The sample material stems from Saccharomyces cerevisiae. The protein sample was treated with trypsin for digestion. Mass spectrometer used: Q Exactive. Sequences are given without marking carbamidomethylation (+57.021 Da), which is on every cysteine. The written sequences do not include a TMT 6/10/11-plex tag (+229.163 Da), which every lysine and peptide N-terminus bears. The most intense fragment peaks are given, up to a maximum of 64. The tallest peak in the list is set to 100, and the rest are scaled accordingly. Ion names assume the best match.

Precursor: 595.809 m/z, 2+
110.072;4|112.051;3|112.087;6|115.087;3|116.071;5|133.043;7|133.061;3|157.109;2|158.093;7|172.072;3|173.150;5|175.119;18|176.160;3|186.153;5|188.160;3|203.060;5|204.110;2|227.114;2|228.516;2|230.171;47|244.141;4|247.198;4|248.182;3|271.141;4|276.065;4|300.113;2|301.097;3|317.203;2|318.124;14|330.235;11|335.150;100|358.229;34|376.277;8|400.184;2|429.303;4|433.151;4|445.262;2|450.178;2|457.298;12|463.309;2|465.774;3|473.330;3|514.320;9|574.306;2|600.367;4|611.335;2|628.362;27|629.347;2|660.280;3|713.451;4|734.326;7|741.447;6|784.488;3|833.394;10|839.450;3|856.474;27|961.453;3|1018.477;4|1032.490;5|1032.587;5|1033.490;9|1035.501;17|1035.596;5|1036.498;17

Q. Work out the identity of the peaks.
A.
m/z 175.119: y(1) +R
m/z 335.150: y(2) +C
m/z 450.178: y(3) +D
m/z 734.326: y(6) +GNI
m/z 833.394: y(7) +V
m/z 358.229: b(1) +Q
m/z 457.298: b(2) +V
m/z 514.320: b(3) +G
m/z 628.362: b(4) +N
m/z 741.447: b(5) +I
m/z 856.474: b(6) +D
m/z 157.109: y(1)-H2O
m/z 158.093: y(1)-NH3
m/z 318.124: y(2)-NH3
m/z 433.151: y(3)-NH3
m/z 660.280: y(5)-NH3
m/z 611.335: b(4)-NH3
m/z 839.450: b(6)-NH3
m/z 330.235: a(1)
m/z 429.303: a(2)
m/z 600.367: a(4)
m/z 713.451: a(5)
m/z 172.072: int(GN)
m/z 271.141: int(VGN)
m/z 276.065: int(DC)
m/z 400.184: int(GNID)
m/z 112.087: imm(R-NH3)
m/z 133.043: imm(C(cam))
m/z 230.171: tag ion

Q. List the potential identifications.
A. QVGNIDCR
Conf.: secure

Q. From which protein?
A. Periodic tryptophan protein 2 (PWP2, P25635), residues 549 to 556.